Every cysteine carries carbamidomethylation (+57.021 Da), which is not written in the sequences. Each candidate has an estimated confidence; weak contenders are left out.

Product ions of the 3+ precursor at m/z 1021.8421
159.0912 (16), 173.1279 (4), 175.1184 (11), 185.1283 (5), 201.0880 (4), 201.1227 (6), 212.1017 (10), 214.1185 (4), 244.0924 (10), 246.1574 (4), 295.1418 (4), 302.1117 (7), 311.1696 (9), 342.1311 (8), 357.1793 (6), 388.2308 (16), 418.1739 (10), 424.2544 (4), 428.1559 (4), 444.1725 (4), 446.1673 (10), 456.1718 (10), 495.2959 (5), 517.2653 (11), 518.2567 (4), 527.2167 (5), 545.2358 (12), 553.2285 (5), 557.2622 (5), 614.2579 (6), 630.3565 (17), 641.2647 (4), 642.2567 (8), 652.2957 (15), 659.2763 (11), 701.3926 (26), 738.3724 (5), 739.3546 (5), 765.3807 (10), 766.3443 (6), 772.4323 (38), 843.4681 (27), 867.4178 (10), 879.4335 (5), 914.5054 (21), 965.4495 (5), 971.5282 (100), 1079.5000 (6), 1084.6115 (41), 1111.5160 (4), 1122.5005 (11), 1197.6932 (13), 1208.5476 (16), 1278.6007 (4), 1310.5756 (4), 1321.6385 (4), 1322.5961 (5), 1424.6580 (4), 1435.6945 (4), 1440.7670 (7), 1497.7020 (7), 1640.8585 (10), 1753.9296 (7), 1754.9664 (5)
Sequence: GSDWVNPEDPNVIAENELLGAAAAIEAAAR
Probability correct: 0.99
Lower-ranked matches: none
Modifications: none
Chemical formula: C132H207N37O47
Theoretical neutral mass: 3062.4945 Da
Mass error: +3.3 ppm
Intensity explained: 77%
Backbone bonds with an ion: 17 of 29
Labelled peaks:
971.5282  y11
1084.6115  y12
772.4323  y8
843.4681  y9
701.3926  y7
914.5054  y10
630.3565  y6
159.0912  immonium W
388.2308  y4
652.2957  internal PEDPNV
1197.6932  y13
545.2358  b5
175.1184  y1
659.2763  b6
418.1739  a4
212.1017  internal NP
1640.8585  y17
244.0924  internal EN
446.1673  b4
456.1718  internal NPED
311.1696  internal VNP
642.2567  b6-NH3
342.1311  internal PED
1753.9296  y18
302.1117  internal DW
1440.7670  y15
357.1793  internal NEL
185.1283  internal IA
553.2285  internal PEDPN
495.2959  internal PNVIA
424.2544  internal PNVI
201.0880  internal AE
246.1574  y2
1310.5756  b12
444.1725  internal AENE
214.1185  internal VN
428.1559  b4-H2O
641.2647  b6-H2O

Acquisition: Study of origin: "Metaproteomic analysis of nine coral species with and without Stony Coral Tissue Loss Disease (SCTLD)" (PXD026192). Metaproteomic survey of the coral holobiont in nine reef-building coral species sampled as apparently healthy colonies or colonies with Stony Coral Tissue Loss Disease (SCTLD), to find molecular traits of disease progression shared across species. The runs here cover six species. Sample conditions: organism: Meandrina meandrites; material: coral nubbin (tissue with skeleton). Proteins were proteolysed with trypsin. Data acquired on Orbitrap Fusion Lumos.